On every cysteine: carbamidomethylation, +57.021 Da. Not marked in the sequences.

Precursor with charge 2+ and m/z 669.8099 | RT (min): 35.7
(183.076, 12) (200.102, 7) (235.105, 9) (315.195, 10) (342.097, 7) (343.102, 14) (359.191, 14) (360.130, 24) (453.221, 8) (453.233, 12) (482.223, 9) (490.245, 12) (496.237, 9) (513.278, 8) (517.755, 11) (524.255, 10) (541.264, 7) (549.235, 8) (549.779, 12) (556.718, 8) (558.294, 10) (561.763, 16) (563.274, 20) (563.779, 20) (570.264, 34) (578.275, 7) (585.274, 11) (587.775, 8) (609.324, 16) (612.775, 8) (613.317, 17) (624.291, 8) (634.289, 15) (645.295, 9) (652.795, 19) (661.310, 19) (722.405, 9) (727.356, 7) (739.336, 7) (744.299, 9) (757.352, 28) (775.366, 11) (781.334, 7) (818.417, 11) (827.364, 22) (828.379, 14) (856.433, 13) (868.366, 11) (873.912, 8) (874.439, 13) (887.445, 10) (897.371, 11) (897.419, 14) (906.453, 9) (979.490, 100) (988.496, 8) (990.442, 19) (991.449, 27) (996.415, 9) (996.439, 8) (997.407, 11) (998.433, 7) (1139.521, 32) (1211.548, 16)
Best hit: AQCPCILEGYK [99%]
Modified residues: only the fixed ones | Error: -4.1 ppm | Bonds covered: 6 of 10 | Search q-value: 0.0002 | Source protein: Mucin-6 (MUC6, Q6W4X9) | Position in protein: 719-729 | Taxon: Homo sapiens
Annotated peaks:
y8+ 979.490
y9++ 570.264
y9+ 1139.521
b3+ 360.130
precursor-NH3++ 661.310
y5+ 609.324
y10++ 634.289
b3-NH3+ 343.102
b2-NH3+ 183.076
y8++ 490.245
y4+ 496.237
y6+ 722.405
b2+ 200.102

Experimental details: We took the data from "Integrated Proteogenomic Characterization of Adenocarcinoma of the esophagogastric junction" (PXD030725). Species of origin: Homo sapiens. Tissue ground under liquid nitrogen, lysed, TCA precipitated, trypsin digested; phosphopeptides enriched by IMAC; nanoElute reversed-phase gradient, timsTOF Pro in PASEF mode. Recorded for this sample: material: esophagogastric junction tissue. enzyme=trypsin.